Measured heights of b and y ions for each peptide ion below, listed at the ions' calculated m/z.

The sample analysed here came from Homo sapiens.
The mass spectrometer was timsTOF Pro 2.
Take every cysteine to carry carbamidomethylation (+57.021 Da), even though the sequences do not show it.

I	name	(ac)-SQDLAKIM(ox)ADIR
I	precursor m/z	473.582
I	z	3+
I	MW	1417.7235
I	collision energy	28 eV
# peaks
moz 343.1794 RelativeIntensity 0.40 ion b6²⁺ | moz 367.6969 RelativeIntensity 0.45 ion y6²⁺
moz 523.8050 RelativeIntensity 0.42 ion y9²⁺ | moz 557.2566 RelativeIntensity 0.26 ion b5
moz 621.3025 RelativeIntensity 0.41 ion y5 | moz 685.3515 RelativeIntensity 1.00 ion b6
moz 734.3865 RelativeIntensity 0.35 ion y6

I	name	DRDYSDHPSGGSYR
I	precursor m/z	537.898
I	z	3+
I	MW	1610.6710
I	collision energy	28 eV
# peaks
moz 362.1747 RelativeIntensity 1.00 ion y7²⁺ | moz 387.1623 RelativeIntensity 0.17 ion b3
moz 430.7041 RelativeIntensity 0.20 ion y8²⁺ | moz 445.1754 RelativeIntensity 0.50 ion b7²⁺
moz 482.2358 RelativeIntensity 0.07 ion y4 | moz 488.2176 RelativeIntensity 0.21 ion y9²⁺
moz 493.7018 RelativeIntensity 0.21 ion b8²⁺ | moz 537.2178 RelativeIntensity 0.27 ion b9²⁺
moz 539.2573 RelativeIntensity 0.17 ion y5 | moz 550.2256 RelativeIntensity 0.15 ion b4
moz 594.2393 RelativeIntensity 0.22 ion b11²⁺ | moz 613.2653 RelativeIntensity 0.21 ion y11²⁺
moz 626.2892 RelativeIntensity 0.50 ion y6 | moz 637.2576 RelativeIntensity 0.13 ion b5
moz 637.7552 RelativeIntensity 0.13 ion b12²⁺ | moz 670.7787 RelativeIntensity 0.18 ion y12²⁺
moz 719.2869 RelativeIntensity 0.19 ion b13²⁺ | moz 723.3420 RelativeIntensity 0.82 ion y7
moz 752.2845 RelativeIntensity 0.63 ion b6 | moz 889.3435 RelativeIntensity 0.58 ion b7

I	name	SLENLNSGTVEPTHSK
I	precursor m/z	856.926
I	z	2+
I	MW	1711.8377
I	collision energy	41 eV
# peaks
moz 569.3042 RelativeIntensity 0.75 ion y5 | moz 671.3359 RelativeIntensity 0.26 ion b6
moz 1015.5055 RelativeIntensity 0.72 ion b10 | moz 1042.5164 RelativeIntensity 1.00 ion y10
moz 1342.6486 RelativeIntensity 0.88 ion b13

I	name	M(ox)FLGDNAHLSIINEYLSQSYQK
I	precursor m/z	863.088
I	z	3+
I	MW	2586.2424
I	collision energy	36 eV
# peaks
moz 408.1952 RelativeIntensity 0.53 ion b3 | moz 438.2347 RelativeIntensity 0.16 ion y3
moz 508.2369 RelativeIntensity 0.64 ion b9²⁺ | moz 525.2667 RelativeIntensity 0.60 ion y4
moz 551.7529 RelativeIntensity 0.69 ion b10²⁺ | moz 608.2950 RelativeIntensity 0.64 ion b11²⁺
moz 653.3253 RelativeIntensity 0.33 ion y5 | moz 664.8370 RelativeIntensity 0.59 ion b12²⁺
moz 686.8408 RelativeIntensity 0.95 ion y11²⁺ | moz 721.8585 RelativeIntensity 0.61 ion b13²⁺
moz 740.3574 RelativeIntensity 0.91 ion y6 | moz 765.3236 RelativeIntensity 0.52 ion b7
moz 786.3798 RelativeIntensity 0.70 ion b14²⁺ | moz 853.4414 RelativeIntensity 1.00 ion y7
moz 867.9114 RelativeIntensity 1.00 ion b15²⁺ | moz 902.3825 RelativeIntensity 0.51 ion b8
moz 911.9703 RelativeIntensity 0.65 ion y15²⁺ | moz 924.4535 RelativeIntensity 0.49 ion b16²⁺
moz 947.4889 RelativeIntensity 0.70 ion y16²⁺ | moz 967.9695 RelativeIntensity 0.57 ion b17²⁺
moz 1004.5104 RelativeIntensity 0.67 ion y17²⁺ | moz 1015.4666 RelativeIntensity 0.43 ion b9
moz 1016.5048 RelativeIntensity 0.31 ion y8 | moz 1031.9988 RelativeIntensity 0.41 ion b18²⁺
moz 1062.0238 RelativeIntensity 0.32 ion y18²⁺ | moz 1090.5345 RelativeIntensity 0.54 ion y19²⁺
moz 1145.5474 RelativeIntensity 0.39 ion y9 | moz 1147.0765 RelativeIntensity 0.69 ion y20²⁺
moz 1215.5826 RelativeIntensity 0.34 ion b11 | moz 1220.6108 RelativeIntensity 0.38 ion y21²⁺
moz 1221.0757 RelativeIntensity 0.63 ion b21²⁺ | moz 1259.5902 RelativeIntensity 0.40 ion y10
moz 1328.6667 RelativeIntensity 0.35 ion b12 | moz 1372.6743 RelativeIntensity 0.27 ion y11
moz 1442.7097 RelativeIntensity 0.39 ion b13 | moz 1572.7904 RelativeIntensity 0.19 ion y13

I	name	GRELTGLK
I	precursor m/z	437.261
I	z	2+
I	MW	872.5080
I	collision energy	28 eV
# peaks
moz 260.1969 RelativeIntensity 0.34 ion y2 | moz 418.2660 RelativeIntensity 0.24 ion y4
moz 456.2565 RelativeIntensity 0.25 ion b4 | moz 531.3501 RelativeIntensity 0.35 ion y5
moz 557.3042 RelativeIntensity 0.27 ion b5 | moz 614.3256 RelativeIntensity 0.71 ion b6
moz 660.3926 RelativeIntensity 0.37 ion y6 | moz 727.4097 RelativeIntensity 1.00 ion b7

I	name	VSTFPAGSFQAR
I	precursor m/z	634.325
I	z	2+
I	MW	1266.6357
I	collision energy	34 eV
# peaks
moz 608.3151 RelativeIntensity 0.44 ion y5 | moz 736.3737 RelativeIntensity 0.48 ion y7
moz 833.4265 RelativeIntensity 1.00 ion y8 | moz 980.4948 RelativeIntensity 0.37 ion y9
moz 1168.5746 RelativeIntensity 0.51 ion y11

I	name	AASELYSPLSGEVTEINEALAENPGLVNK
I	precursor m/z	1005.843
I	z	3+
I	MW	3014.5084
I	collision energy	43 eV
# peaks
moz 359.1561 RelativeIntensity 0.45 ion b4 | moz 627.3824 RelativeIntensity 0.84 ion y6
moz 635.3035 RelativeIntensity 1.00 ion b6 | moz 722.3356 RelativeIntensity 0.44 ion b7
moz 741.4016 RelativeIntensity 0.98 ion y14²⁺ | moz 741.4254 RelativeIntensity 0.41 ion y7
moz 870.4680 RelativeIntensity 0.84 ion y8 | moz 941.5051 RelativeIntensity 0.54 ion y9
moz 1076.5259 RelativeIntensity 0.50 ion b11 | moz 1125.6262 RelativeIntensity 0.49 ion y11
moz 1147.5974 RelativeIntensity 0.41 ion y22²⁺

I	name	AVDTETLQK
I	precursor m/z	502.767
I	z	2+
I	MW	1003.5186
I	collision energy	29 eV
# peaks
moz 286.1397 RelativeIntensity 0.37 ion b3 | moz 388.2554 RelativeIntensity 0.61 ion y3
moz 489.3031 RelativeIntensity 0.31 ion y4 | moz 618.3457 RelativeIntensity 0.31 ion y5
moz 719.3934 RelativeIntensity 0.57 ion y6 | moz 730.3618 RelativeIntensity 0.30 ion b7
moz 834.4203 RelativeIntensity 1.00 ion y7 | moz 933.4888 RelativeIntensity 0.21 ion y8

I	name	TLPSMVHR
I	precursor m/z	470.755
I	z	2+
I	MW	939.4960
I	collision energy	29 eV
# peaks
moz 411.2463 RelativeIntensity 0.71 ion y3 | moz 542.2867 RelativeIntensity 0.64 ion y4
moz 629.3188 RelativeIntensity 0.47 ion y5 | moz 629.3327 RelativeIntensity 0.32 ion b6
moz 726.3716 RelativeIntensity 1.00 ion y6 | moz 839.4556 RelativeIntensity 0.19 ion y7

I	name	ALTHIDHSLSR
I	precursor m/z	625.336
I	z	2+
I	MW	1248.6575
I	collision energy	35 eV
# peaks
moz 286.1761 RelativeIntensity 0.43 ion b3 | moz 423.2350 RelativeIntensity 0.51 ion b4
moz 462.2671 RelativeIntensity 0.32 ion y4 | moz 536.3191 RelativeIntensity 1.00 ion b5
moz 599.3260 RelativeIntensity 0.35 ion y5 | moz 651.3461 RelativeIntensity 0.30 ion b6
moz 714.3529 RelativeIntensity 0.39 ion y6 | moz 788.4050 RelativeIntensity 0.34 ion b7
moz 827.4370 RelativeIntensity 0.49 ion y7 | moz 964.4959 RelativeIntensity 0.58 ion y8
moz 1065.5436 RelativeIntensity 0.61 ion y9

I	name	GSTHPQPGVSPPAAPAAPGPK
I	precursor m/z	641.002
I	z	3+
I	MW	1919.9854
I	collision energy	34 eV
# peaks
moz 319.1870 RelativeIntensity 0.83 ion y7²⁺ | moz 431.2143 RelativeIntensity 0.44 ion b9²⁺
moz 438.7505 RelativeIntensity 0.60 ion y10²⁺ | moz 487.2769 RelativeIntensity 0.61 ion y11²⁺
moz 523.2567 RelativeIntensity 0.66 ion b11²⁺ | moz 608.2787 RelativeIntensity 0.25 ion b6
moz 637.3668 RelativeIntensity 0.24 ion y7 | moz 657.3643 RelativeIntensity 0.51 ion y15²⁺
moz 705.3315 RelativeIntensity 0.28 ion b7 | moz 708.4039 RelativeIntensity 0.77 ion y8
moz 762.3529 RelativeIntensity 0.48 ion b8 | moz 779.4410 RelativeIntensity 0.51 ion y9
moz 861.4213 RelativeIntensity 0.47 ion b9 | moz 876.4938 RelativeIntensity 0.10 ion y10
moz 948.4534 RelativeIntensity 0.38 ion b10 | moz 973.5466 RelativeIntensity 1.00 ion y11
moz 1045.5061 RelativeIntensity 0.21 ion b11

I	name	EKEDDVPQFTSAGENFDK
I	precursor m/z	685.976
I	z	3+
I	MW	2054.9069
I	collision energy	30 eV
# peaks
moz 409.2082 RelativeIntensity 0.49 ion y3 | moz 471.2142 RelativeIntensity 0.43 ion b8²⁺
moz 484.7196 RelativeIntensity 0.50 ion y9²⁺ | moz 523.2511 RelativeIntensity 0.17 ion y4
moz 544.7484 RelativeIntensity 0.74 ion b9²⁺ | moz 558.2538 RelativeIntensity 0.53 ion y10²⁺
moz 595.2722 RelativeIntensity 0.69 ion b10²⁺ | moz 617.2413 RelativeIntensity 0.27 ion b5
moz 652.2937 RelativeIntensity 0.31 ion y5 | moz 670.8095 RelativeIntensity 0.92 ion y12²⁺
moz 674.3068 RelativeIntensity 0.63 ion b12²⁺ | moz 702.8175 RelativeIntensity 0.44 ion b13²⁺
moz 709.3151 RelativeIntensity 0.58 ion y6 | moz 716.3098 RelativeIntensity 1.00 ion b6
moz 720.3437 RelativeIntensity 0.23 ion y13²⁺ | moz 780.3522 RelativeIntensity 0.25 ion y7
moz 813.3625 RelativeIntensity 0.32 ion b7 | moz 867.3843 RelativeIntensity 0.44 ion y8
moz 941.4211 RelativeIntensity 0.41 ion b8 | moz 968.4319 RelativeIntensity 0.52 ion y9
moz 1088.4895 RelativeIntensity 0.32 ion b9 | moz 1115.5004 RelativeIntensity 0.47 ion y10
moz 1189.5371 RelativeIntensity 0.10 ion b10 | moz 1243.5590 RelativeIntensity 0.31 ion y11

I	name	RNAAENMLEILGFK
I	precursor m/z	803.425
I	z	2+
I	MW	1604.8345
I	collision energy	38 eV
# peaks
moz 351.2027 RelativeIntensity 0.75 ion y3 | moz 464.2867 RelativeIntensity 1.00 ion y4
moz 577.3708 RelativeIntensity 0.57 ion y5 | moz 787.3516 RelativeIntensity 0.22 ion b7
moz 1064.5809 RelativeIntensity 0.65 ion y9 | moz 1142.5623 RelativeIntensity 0.16 ion b10
moz 1255.6464 RelativeIntensity 0.63 ion b11 | moz 1312.6678 RelativeIntensity 0.63 ion b12